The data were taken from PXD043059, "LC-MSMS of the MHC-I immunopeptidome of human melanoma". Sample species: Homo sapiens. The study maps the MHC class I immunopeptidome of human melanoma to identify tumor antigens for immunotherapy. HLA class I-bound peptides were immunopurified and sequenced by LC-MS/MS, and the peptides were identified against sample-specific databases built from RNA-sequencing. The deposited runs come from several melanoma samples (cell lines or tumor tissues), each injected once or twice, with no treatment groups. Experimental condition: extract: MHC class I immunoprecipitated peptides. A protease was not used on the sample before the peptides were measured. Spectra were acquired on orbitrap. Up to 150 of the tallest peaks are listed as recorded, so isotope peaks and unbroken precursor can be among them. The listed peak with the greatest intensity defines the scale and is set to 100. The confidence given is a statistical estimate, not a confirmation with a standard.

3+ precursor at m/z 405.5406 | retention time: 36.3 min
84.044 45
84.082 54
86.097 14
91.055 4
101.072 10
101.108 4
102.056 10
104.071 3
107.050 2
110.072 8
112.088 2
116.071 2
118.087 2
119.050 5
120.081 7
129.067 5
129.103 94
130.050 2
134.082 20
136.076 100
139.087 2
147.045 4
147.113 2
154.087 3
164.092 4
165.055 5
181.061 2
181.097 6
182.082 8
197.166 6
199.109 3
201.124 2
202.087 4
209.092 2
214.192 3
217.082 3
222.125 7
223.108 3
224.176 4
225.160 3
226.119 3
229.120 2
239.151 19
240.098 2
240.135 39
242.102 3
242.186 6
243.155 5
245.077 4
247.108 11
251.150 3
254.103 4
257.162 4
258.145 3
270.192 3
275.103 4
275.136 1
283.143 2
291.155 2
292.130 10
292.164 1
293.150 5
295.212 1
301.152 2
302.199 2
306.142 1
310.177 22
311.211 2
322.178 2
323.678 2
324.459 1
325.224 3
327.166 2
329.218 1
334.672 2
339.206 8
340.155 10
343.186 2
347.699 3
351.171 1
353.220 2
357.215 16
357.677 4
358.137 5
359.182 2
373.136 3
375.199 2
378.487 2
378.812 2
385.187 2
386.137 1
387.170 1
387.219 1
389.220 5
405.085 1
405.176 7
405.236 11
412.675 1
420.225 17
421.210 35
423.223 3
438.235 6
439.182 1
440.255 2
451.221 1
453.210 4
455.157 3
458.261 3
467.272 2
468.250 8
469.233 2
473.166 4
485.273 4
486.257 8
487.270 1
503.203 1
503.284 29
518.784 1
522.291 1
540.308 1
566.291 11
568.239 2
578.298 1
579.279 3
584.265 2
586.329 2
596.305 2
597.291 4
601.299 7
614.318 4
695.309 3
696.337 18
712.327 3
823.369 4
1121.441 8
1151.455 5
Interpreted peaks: immonium Y at 136.08, immonium K-NH3 at 84.08, immonium E-H2O at 84.04, y3-NH3 at 421.21, y2 at 310.18, y3-H2O at 420.23, b3 at 357.22, immonium L/I at 86.10, immonium Q at 101.07, immonium E at 102.06, b4 at 486.26, b4-H2O at 468.25, y1 at 182.08, b3-H2O at 339.21, y4 at 601.30, b2 at 242.19, y3 at 438.24, y2-NH3 at 293.15, b5 at 614.32, b2-H2O at 224.18, b5-NH3 at 597.29, a1 at 101.11, int(DEQ) at 373.14, y5-NH3 at 712.33, a4 at 458.26, a2 at 214.19, b2-NH3 at 225.16, b5-H2O at 596.31, b4-NH3 at 469.23, y4²⁺ at 301.15, a3 at 329.22, y2-H2O at 292.16
Potential peptides: {"KLDEQYQKY": "99%"}
Modifications: none
Bond coverage: 7 of 8
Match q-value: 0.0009
From protein: Prefoldin subunit 3 (VBP1, P61758)
Species: Homo sapiens